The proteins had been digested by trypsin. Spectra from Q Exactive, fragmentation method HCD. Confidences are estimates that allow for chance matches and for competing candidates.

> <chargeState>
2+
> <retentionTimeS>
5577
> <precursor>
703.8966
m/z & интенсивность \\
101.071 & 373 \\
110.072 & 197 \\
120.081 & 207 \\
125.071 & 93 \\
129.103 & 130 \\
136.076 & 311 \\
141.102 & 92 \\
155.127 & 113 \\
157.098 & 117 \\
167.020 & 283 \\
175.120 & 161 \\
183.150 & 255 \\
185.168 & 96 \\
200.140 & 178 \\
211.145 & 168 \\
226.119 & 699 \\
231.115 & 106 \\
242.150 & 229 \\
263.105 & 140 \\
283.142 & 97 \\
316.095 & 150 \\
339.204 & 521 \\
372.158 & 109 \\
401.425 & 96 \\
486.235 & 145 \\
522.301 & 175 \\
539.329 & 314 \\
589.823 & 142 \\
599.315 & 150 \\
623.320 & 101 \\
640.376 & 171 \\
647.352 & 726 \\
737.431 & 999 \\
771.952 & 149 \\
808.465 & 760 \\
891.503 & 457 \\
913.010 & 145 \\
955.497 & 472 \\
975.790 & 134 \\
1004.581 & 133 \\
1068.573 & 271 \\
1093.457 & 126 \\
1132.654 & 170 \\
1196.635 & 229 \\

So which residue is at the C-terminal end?
Arginine, symbol R.

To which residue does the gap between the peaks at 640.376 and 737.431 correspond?
The gap is 97.055, which matches proline (P), residue mass 97.053.

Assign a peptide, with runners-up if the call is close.
LPQLM[Oxidation]APTPPGLR
Confidence in the match: 99%

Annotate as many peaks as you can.
175.12: y1
539.33: y5
640.38: y6
737.43: y7
808.47: y8
955.50: y9
1068.57: y10
1196.64: y11
647.35: y12²⁺
211.15: b2
339.20: b3
599.32: b5
522.30: y5-NH3
891.50: y9-CH4SO
1004.58: y10-CH4SO
589.82: y11-H2O²⁺
183.15: a2
226.12: int. PQ
242.15: int. QL
486.24: int. PQLM[Oxidation]
101.07: imm Q

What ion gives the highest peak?
The identity of the m/z 737.431 peak is y7: the last 7 residues (PTPPGLR), charge 1+.

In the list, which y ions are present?
y1, y5, y6, y7, y8, y9, y10, y11 and y12.

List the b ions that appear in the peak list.
b2, b3 and b5.

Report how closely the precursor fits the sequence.
Error in ppm: +2.5 (calculated m/z 703.8949).